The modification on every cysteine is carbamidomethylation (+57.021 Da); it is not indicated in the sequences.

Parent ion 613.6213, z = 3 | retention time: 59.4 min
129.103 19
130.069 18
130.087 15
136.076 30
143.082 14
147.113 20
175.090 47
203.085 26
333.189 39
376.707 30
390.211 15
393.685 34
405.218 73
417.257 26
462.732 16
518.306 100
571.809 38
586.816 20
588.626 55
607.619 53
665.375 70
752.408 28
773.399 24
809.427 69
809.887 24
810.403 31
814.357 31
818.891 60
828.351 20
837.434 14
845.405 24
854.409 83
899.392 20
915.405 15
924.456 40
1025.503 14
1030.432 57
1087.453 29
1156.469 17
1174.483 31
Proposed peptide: MAYREYTDGSFTNRK - very strong, 99%
Mods: none
Molecular formula: C79H119N23O26S
Calculated monoisotopic mass: 1837.8417 Da
Precursor error: +0.2 ppm
Cleavages seen: 10 of 14
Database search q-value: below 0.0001
Protein match: Ceruloplasmin (Cp, Q61147)
Protein positions: 422-436
Stretches of unproven order: Y3-Y6, N13-R14
Explained peaks:
y1	147.113
y3	417.257
y4	518.306
y5	665.375
y5++	333.189
y6	752.408
y6++	376.707
y7	809.427
y7++	405.218
y8	924.456
y8++	462.732
y9	1025.503
y13++	818.891
y14++	854.409
b2	203.085
b6	814.357
b7	915.405
b8	1030.432
b9	1087.453
b10	1174.483
y1-H2O	129.103
y1-NH3	130.087
y13-H2O++	809.887
y14-H2O++	845.405
b10-H2O	1156.469
a2	175.090
prec-H2O+++	607.619
imm Y	136.076

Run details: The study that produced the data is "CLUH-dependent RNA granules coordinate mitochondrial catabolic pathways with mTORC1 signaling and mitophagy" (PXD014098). This one is from Mus musculus. Sample conditions: material: primary hepatocytes; genotype: liver-specific Cluh knockout. Digestion was done with trypsin. Fragmentation was carried out by HCD, with Q Exactive as the instrument.